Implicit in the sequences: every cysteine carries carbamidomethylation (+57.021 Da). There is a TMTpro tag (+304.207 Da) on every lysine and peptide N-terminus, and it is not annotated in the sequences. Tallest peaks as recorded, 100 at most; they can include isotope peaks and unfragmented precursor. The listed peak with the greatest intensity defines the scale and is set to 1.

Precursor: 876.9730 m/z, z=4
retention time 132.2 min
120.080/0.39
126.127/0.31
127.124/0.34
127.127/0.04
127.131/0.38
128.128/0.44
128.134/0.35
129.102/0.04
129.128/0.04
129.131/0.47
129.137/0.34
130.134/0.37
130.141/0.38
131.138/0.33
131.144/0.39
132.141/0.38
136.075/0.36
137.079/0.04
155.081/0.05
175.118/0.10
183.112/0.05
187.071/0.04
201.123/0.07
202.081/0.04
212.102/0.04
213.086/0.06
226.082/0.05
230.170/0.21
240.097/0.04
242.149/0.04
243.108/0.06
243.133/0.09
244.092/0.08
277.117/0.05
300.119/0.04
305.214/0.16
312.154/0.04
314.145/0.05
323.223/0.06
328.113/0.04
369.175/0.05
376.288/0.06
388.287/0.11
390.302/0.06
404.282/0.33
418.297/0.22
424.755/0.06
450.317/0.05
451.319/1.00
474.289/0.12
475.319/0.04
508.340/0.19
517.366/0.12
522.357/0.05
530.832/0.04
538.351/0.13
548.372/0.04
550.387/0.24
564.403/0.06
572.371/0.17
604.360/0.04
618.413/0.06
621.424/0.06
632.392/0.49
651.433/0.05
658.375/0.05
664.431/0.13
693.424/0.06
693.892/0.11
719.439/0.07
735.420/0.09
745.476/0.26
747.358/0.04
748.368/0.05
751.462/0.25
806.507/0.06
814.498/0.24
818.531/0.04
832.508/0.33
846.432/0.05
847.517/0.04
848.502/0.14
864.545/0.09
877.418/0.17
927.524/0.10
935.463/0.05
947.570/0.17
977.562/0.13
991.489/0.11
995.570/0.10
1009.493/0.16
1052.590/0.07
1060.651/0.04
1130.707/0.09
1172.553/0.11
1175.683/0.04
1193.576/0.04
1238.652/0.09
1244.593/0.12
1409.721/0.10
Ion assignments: 451.319 = y1, 632.392 = b3, 129.131 = reporter ion, 128.128 = reporter ion, 120.080 = Imm-F, 131.144 = reporter ion, 130.141 = reporter ion, 127.131 = reporter ion, 132.141 = reporter ion, 130.134 = reporter ion, 136.075 = Imm-Y, 128.134 = reporter ion, 129.137 = reporter ion, 127.124 = reporter ion, 131.138 = reporter ion, 832.508 = b5, 126.127 = reporter ion, 745.476 = b4, 751.462 = y4, 814.498 = b5-H2O, 550.387 = y2, 418.297 = b1, 305.214 = intact tag, 664.431 = y3, 977.562 = b6-H2O, 517.366 = b2, 995.570 = b6, 1409.721 = b11, 864.545 = y5, 1238.652 = b9, 243.133 = internal-IE, 244.092 = internal-EN, 201.123 = internal-IS, 1052.590 = b7, 243.108 = internal-NQ, 390.302 = a1, 226.082 = internal-EN-H2O, 314.145 = internal-NQA, 183.112 = internal-IS-H2O, 847.517 = y5-NH3, 202.081 = internal-SN, 187.071 = internal-GE, 127.127 = reporter ion, 137.079 = Imm-Y iso1, 1175.683 = y8-H2O, 129.128 = reporter ion
Sequences that fit: {"LVDISYGGENGFNQAIELSTEVLSNVK": "99%"}
Mods: only the fixed ones; Formula: C143[13C]14H252N34[15N]4O51; Precursor mass error: -0.5 ppm; Share of listed intensity explained: 69%; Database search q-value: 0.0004; Species: Mus musculus; Observed mass: 3503.863 Da; Order not shown by the fragments: G8-E9, N10-G11, F12-V22

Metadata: Species sampled: Mus musculus. Sample conditions: material: chondrocytes; extract: total protein (unenriched); fraction: 10. The proteins were cleaved with trypsin. The measurements were made on Orbitrap Fusion Lumos.